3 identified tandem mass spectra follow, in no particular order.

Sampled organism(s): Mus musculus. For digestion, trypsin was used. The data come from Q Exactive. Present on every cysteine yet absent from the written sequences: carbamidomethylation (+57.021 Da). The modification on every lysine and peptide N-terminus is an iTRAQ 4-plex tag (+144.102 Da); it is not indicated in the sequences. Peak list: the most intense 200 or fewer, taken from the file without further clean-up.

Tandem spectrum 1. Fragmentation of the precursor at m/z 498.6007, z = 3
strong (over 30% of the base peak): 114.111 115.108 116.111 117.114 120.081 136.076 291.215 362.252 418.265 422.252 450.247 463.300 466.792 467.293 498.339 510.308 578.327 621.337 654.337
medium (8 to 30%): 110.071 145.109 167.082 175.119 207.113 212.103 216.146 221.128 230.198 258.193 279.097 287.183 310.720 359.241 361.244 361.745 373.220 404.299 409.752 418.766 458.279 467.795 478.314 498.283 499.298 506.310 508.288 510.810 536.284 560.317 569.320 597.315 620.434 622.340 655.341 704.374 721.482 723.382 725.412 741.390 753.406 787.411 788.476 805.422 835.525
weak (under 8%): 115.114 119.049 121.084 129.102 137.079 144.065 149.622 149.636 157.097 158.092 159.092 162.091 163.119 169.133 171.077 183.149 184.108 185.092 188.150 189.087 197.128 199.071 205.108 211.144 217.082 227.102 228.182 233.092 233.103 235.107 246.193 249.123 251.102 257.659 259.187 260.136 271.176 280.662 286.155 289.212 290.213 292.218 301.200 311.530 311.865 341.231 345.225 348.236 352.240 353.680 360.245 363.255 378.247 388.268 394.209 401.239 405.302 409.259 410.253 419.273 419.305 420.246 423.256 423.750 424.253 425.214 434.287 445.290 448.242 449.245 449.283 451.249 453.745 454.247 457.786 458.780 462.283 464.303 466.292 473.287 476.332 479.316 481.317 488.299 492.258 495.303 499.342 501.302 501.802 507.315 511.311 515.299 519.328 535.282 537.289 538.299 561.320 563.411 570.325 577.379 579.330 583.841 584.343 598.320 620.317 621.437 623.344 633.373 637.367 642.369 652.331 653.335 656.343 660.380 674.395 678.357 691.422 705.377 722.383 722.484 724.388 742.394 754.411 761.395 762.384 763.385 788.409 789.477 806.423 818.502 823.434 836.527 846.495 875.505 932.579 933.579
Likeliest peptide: AAYFGVYDTAK, 0.99
Fragment annotation: 291.215 [y1], 362.252 [y2], 463.300 [y3], 578.327 [y4], 741.390 [y5], 216.146 [b1], 287.183 [b2], 450.247 [b3], 597.315 [b4], 654.337 [b5], 753.406 [b6], 345.225 [y2-NH3], 445.290 [y3-H2O], 560.317 [y4-H2O], 280.662 [y4-H2O²⁺], 723.382 [y5-H2O], 823.434 [y6-NH3], 188.150 [a1], 259.187 [a2], 422.252 [a3], 569.320 [a4], 725.412 [a6], 129.102 [int(GV-CO)], 157.097 [int(GV)], 189.087 [int(DT-CO)], 199.071 [int(DT-H2O)], 207.113 [int(AY-CO)], 217.082 [int(DT)], 235.107 [int(AY)], 251.102 [int(YD-CO)], 279.097 [int(YD)], 120.081 [Imm-F], 136.076 [Imm-Y], 145.109 [whole tag], 114.111 [reporter ion], 115.108 [reporter ion], 115.114 [reporter ion], 116.111 [reporter ion], 117.114 [reporter ion], 121.084 [Imm-F M+1], 137.079 [Imm-Y M+1], 292.218 [y1 M+1], 363.255 [y2 M+1], 423.256 [a3 M+1], 451.249 [b3 M+1], 464.303 [y3 M+1], 561.320 [y4-H2O M+1], 570.325 [a4 M+1], 579.330 [y4 M+1], 598.320 [b4 M+1], 655.341 [b5 M+1], 656.343 [b5 M+2], 724.388 [y5-H2O M+1], 742.394 [y5 M+1], 754.411 [b6 M+1]

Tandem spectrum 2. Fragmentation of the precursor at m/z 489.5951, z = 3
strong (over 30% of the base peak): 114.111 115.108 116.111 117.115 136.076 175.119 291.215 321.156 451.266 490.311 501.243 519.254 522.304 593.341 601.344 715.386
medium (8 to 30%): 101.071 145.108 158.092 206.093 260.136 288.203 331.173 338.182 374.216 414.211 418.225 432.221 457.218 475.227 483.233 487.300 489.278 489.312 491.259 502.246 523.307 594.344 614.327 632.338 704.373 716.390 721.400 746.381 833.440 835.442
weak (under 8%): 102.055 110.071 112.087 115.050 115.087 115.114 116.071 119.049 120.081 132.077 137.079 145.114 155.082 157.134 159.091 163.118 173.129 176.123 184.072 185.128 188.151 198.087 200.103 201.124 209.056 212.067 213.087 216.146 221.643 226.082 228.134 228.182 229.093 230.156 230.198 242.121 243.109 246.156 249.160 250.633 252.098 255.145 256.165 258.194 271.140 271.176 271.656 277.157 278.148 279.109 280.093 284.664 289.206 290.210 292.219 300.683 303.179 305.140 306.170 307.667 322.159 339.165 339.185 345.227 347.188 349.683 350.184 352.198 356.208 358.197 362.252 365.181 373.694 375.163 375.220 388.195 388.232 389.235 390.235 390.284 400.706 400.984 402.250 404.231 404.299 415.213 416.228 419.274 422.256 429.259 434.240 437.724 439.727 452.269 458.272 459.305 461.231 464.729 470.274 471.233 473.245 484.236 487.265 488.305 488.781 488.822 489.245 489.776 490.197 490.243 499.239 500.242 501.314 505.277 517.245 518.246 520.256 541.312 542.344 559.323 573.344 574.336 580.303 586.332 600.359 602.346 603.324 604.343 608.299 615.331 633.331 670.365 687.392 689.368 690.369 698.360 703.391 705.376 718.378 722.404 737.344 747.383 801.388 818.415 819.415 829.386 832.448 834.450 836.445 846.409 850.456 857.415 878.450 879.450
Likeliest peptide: DATSLNQAALYR, 0.99
Fragment annotation: 175.119 [y1], 338.182 [y2], 451.266 [y3], 522.304 [y4], 593.341 [y5], 721.400 [y6], 835.442 [y7], 418.225 [y7²⁺], 260.136 [b1], 331.173 [b2], 432.221 [b3], 519.254 [b4], 632.338 [b5], 746.381 [b6], 158.092 [y1-NH3], 321.156 [y2-NH3], 434.240 [y3-NH3], 505.277 [y4-NH3], 704.373 [y6-NH3], 818.415 [y7-NH3], 414.211 [b3-H2O], 501.243 [b4-H2O], 614.327 [b5-H2O], 857.415 [b7-NH3], 303.179 [a2], 404.231 [a3], 491.259 [a4], 604.343 [a5], 157.134 [int(AL-CO)], 173.129 [int(SL-CO)], 185.128 [int(AL)], 200.103 [int(QA)], 201.124 [int(SL)], 228.134 [int(LN)], 243.109 [int(NQ)], 249.160 [int(LY-CO)], 256.165 [int(AAL)], 271.140 [int(QAA)], 277.157 [int(LY)], 101.071 [Imm-Q], 112.087 [Imm-R-NH3], 136.076 [Imm-Y], 145.108 [whole tag], 114.111 [reporter ion], 115.108 [reporter ion], 115.114 [reporter ion], 116.111 [reporter ion], 117.115 [reporter ion], 137.079 [Imm-Y M+1], 176.123 [y1 M+1], 322.159 [y2-NH3 M+1], 339.185 [y2 M+1], 415.213 [b3-H2O M+1], 452.269 [y3 M+1], 502.246 [b4-H2O M+1], 520.256 [b4 M+1], 523.307 [y4 M+1], 594.344 [y5 M+1], 615.331 [b5-H2O M+1], 705.376 [y6-NH3 M+1], 722.404 [y6 M+1], 747.383 [b6 M+1], 819.415 [y7-NH3 M+1], 836.445 [y7 M+1]

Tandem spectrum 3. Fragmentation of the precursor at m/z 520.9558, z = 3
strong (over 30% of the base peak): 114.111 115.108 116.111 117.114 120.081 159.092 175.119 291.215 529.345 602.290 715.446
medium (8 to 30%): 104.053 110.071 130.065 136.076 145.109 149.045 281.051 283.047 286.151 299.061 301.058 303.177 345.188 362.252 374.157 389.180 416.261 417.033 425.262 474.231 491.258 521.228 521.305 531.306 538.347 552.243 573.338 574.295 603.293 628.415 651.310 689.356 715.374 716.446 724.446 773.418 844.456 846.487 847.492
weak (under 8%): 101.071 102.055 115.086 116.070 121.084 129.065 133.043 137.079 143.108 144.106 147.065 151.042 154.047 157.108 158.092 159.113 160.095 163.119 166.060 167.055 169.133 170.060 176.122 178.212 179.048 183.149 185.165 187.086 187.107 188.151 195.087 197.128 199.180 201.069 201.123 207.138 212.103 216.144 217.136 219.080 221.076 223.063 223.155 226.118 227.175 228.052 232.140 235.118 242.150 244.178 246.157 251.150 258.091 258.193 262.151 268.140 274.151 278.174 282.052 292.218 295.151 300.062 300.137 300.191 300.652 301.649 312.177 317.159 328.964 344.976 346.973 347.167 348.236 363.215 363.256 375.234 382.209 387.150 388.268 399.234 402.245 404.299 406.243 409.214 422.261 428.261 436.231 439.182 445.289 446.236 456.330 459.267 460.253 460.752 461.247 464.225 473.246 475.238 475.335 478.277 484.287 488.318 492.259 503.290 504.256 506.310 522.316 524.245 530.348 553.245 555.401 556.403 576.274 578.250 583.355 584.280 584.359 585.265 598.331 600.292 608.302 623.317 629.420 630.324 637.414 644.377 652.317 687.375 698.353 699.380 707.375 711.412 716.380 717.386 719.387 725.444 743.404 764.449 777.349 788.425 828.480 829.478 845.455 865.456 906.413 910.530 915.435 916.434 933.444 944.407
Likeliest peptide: AEEQIMSVILQR, 0.99
Fragment annotation: 175.119 [y1], 303.177 [y2], 416.261 [y3], 529.345 [y4], 628.415 [y5], 715.446 [y6], 846.487 [y7], 363.215 [y9³⁺], 216.144 [b1], 345.188 [b2], 474.231 [b3], 602.290 [b4], 715.374 [b5], 933.444 [b7], 157.108 [y1-H2O], 158.092 [y1-NH3], 286.151 [y2-NH3], 399.234 [y3-NH3], 828.480 [y7-H2O], 584.280 [b4-H2O], 585.265 [b4-NH3], 698.353 [b5-NH3], 915.435 [b7-H2O], 188.151 [a1], 446.236 [a3], 574.295 [a4], 687.375 [a5], 300.191 [int(SVI)], 387.150 [int(EEQ)], 101.071 [Imm-Q], 102.055 [Imm-E], 104.053 [Imm-M], 145.109 [whole tag], 114.111 [reporter ion], 115.108 [reporter ion], 116.111 [reporter ion], 117.114 [reporter ion], 176.122 [y1 M+1], 475.238 [b3 M+1], 530.348 [y4 M+1], 603.293 [b4 M+1], 629.420 [y5 M+1], 716.380 [b5 M+1], 716.446 [y6 M+1], 829.478 [y7-H2O M+1], 847.492 [y7 M+1], 916.434 [b7-H2O M+1]